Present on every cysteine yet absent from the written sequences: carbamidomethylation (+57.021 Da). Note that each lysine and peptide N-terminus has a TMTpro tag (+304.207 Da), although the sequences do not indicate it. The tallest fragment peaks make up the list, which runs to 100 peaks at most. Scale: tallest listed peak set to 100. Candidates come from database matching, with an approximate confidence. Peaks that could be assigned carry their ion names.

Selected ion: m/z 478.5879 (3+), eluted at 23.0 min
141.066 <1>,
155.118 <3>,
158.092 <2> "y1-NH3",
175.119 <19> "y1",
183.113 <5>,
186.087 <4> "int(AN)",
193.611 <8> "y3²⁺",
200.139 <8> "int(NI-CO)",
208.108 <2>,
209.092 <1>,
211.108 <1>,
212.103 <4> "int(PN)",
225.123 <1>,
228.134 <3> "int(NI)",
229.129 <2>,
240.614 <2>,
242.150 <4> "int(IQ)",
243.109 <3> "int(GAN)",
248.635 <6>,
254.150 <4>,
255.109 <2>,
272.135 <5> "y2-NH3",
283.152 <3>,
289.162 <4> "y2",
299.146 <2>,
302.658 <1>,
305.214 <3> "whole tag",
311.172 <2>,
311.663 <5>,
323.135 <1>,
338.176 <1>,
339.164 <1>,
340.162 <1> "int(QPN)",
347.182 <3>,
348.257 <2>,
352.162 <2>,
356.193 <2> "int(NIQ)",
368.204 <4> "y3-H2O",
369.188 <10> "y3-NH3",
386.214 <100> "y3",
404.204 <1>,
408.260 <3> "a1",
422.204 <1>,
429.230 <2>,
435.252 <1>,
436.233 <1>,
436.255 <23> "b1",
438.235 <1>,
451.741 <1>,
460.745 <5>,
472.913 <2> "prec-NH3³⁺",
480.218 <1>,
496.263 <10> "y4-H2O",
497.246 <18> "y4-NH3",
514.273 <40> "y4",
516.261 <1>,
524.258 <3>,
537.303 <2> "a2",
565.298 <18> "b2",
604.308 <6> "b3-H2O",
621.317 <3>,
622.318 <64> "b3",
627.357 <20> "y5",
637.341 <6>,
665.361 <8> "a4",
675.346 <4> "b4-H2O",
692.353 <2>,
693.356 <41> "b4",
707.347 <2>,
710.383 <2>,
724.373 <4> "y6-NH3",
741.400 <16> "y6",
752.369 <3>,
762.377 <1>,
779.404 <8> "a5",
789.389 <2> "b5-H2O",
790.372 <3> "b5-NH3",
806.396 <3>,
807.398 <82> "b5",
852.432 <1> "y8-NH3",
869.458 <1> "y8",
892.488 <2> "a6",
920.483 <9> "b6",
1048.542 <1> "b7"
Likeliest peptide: MEGANIQPNR [99%]
PTMs: only the fixed ones; Theoretical neutral mass: 1432.7417 Da; Bond coverage: 9 of 9; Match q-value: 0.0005; Measured neutral mass: 1432.742 Da; Residues whose order the peaks leave open: none

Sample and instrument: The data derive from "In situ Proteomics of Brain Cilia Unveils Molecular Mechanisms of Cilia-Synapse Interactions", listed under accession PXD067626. Organism: Mus musculus. Experimental condition: extract: streptavidin-enriched biotinylated proteins; fraction: fraction 4. Digestion: trypsin. MS2 fragmentation method: HCD.